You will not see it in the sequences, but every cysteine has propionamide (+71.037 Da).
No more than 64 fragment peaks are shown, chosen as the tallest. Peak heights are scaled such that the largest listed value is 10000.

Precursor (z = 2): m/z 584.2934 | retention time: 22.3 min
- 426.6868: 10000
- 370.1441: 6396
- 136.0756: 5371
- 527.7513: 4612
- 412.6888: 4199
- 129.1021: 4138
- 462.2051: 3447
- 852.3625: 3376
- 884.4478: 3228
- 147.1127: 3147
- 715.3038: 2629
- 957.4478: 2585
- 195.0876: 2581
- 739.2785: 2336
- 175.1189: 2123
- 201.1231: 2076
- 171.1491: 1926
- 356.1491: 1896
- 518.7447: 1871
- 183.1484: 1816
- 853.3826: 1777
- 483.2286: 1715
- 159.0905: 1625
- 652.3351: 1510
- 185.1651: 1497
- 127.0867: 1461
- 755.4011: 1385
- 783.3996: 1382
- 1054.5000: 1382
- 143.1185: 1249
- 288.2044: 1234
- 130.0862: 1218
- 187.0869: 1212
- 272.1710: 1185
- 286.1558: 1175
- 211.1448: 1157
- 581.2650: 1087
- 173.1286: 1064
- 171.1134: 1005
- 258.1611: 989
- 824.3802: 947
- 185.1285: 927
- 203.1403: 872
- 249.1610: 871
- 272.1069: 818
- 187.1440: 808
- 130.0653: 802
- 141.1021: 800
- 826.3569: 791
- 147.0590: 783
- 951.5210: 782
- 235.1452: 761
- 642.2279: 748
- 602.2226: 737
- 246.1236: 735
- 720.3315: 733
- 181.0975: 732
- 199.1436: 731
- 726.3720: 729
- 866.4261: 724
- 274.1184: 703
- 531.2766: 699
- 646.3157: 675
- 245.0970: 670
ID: LPCSENHLAL
Certainty: almost certain
PTMs: only the fixed ones | Chemical formula: C50H82N14O16S | Calculated mass: 1166.5754 Da | Precursor error: -2.7 ppm | Explained intensity: 33% | Neutral mass: 1166.572 Da | Cleavage: one end was not made by the enzyme
Interpreted peaks:
mz,ion
183.1484,a(2)
185.1285,y(2)-H2O
203.1403,y(2)
211.1448,b(2)
426.6868,b(7)^2
483.2286,b(8)^2
518.7447,b(9)^2
527.7513,y(9)^2
602.2226,int PCSEN
715.3038,b(6)
739.2785,int PCSENH
783.3996,y(7)
852.3625,b(7)
957.4478,y(8)
1054.5000,y(9)

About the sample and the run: Proteins were digested with trypsin. The instrument was Orbitrap Exploris 240, and the fragmentation method was HCD.